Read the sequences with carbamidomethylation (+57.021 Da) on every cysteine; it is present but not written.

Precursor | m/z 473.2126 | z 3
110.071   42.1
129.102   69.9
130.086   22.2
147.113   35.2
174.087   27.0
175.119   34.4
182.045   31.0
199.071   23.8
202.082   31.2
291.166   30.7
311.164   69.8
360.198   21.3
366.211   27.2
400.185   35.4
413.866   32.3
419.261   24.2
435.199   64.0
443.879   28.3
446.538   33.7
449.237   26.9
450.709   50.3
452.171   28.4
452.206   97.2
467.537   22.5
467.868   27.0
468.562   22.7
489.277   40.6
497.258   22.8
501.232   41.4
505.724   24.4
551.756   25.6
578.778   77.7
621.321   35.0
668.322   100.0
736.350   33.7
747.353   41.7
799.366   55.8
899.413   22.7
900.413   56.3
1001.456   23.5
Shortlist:
* NSNTTTMGNHNAR: 0.99
Modifications: none | Formula: C53H88N22O22S | Monoisotopic mass: 1416.6164 Da | Precursor error: -0.3 ppm | Cleavages seen: 10 of 12 | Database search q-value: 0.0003 | Observed mass: 1416.616 Da
Fragment annotation: 110.071 (immonium H), 174.087 (a(2)), 175.119 (y(1)), 202.082 (b(2)), 360.198 (y(3)), 400.185 (y(7)++), 435.199 (y(12)+++), 450.709 (y(8)++), 467.537 (parent-NH3+++), 467.868 (parent-NH3+++ M+1), 497.258 (y(4)), 501.232 (y(9)++), 551.756 (y(10)++), 668.322 (y(6)), 799.366 (y(7)), 900.413 (y(8)), 1001.456 (y(9))
Probable co-eluting peptide: DM[+15.9949]KEYDSDKGSK, charge 3, m/z 473.54; its peaks: 147.113 (y(1)), 291.166 (y(3)), 419.261 (y(4)), 621.321 (y(6)), 736.350 (y(7)), 899.413 (y(8))

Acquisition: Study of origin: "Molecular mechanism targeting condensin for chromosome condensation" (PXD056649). Sample organism: Saccharomyces cerevisiae. The sample: material: recombinant full-length Sgo1 with condensin holo-complex; treatment: BS3 crosslinking; extract: gel band, GluC then trypsin digest. The proteins had been digested by trypsin. Source instrument: Orbitrap Fusion Lumos.